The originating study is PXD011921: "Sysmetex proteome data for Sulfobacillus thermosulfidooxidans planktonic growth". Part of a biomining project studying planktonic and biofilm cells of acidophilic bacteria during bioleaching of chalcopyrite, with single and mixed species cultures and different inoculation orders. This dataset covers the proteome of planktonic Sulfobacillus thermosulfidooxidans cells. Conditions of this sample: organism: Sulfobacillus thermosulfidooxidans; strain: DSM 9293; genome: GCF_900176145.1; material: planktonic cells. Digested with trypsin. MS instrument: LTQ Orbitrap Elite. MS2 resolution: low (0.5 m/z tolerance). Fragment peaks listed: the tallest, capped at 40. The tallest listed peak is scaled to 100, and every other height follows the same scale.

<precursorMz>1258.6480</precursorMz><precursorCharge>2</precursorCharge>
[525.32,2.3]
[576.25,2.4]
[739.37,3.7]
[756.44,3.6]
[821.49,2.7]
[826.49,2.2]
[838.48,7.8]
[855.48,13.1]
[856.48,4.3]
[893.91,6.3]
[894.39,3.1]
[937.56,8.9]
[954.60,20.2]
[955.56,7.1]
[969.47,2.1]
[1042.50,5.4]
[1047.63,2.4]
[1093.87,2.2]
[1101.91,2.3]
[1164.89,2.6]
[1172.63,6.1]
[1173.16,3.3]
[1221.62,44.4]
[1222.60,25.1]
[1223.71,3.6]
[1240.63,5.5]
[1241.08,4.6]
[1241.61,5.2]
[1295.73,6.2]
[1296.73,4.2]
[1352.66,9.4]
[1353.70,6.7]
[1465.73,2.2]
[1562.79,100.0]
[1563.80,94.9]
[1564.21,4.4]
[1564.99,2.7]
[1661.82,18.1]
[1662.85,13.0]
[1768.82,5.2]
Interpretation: VNLVMAQVVPLMPSDQAFASGVDK
Reliability: 0.90
Modifications: none | Calculated monoisotopic mass: 2515.2815 Da | Mass error: -0.0 ppm | Share of listed intensity explained: 85% | Bond coverage: 7 of 23 | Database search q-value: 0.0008 | Measured neutral mass: 2515.281 Da
Fragment assignments:
[525.32,2.3] unassigned
[576.25,2.4] y6
[739.37,3.7] b7-NH3
[756.44,3.6] b7
[821.49,2.7] unassigned
[826.49,2.2] unassigned
[838.48,7.8] b8-NH3
[855.48,13.1] b8
[856.48,4.3] b8 M+1
[893.91,6.3] unassigned
[894.39,3.1] unassigned
[937.56,8.9] b9-NH3
[954.60,20.2] b9
[955.56,7.1] b9 M+1
[969.47,2.1] unassigned
[1042.50,5.4] unassigned
[1047.63,2.4] unassigned
[1093.87,2.2] unassigned
[1101.91,2.3] unassigned
[1164.89,2.6] b11
[1172.63,6.1] unassigned
[1173.16,3.3] unassigned
[1221.62,44.4] y12
[1222.60,25.1] y12 M+1
[1223.71,3.6] unassigned
[1240.63,5.5] unassigned
[1241.08,4.6] unassigned
[1241.61,5.2] unassigned
[1295.73,6.2] b12
[1296.73,4.2] b12 M+1
[1352.66,9.4] y13
[1353.70,6.7] y13 M+1
[1465.73,2.2] y14
[1562.79,100.0] y15
[1563.80,94.9] y15 M+1
[1564.21,4.4] unassigned
[1564.99,2.7] unassigned
[1661.82,18.1] y16
[1662.85,13.0] y16 M+1
[1768.82,5.2] unassigned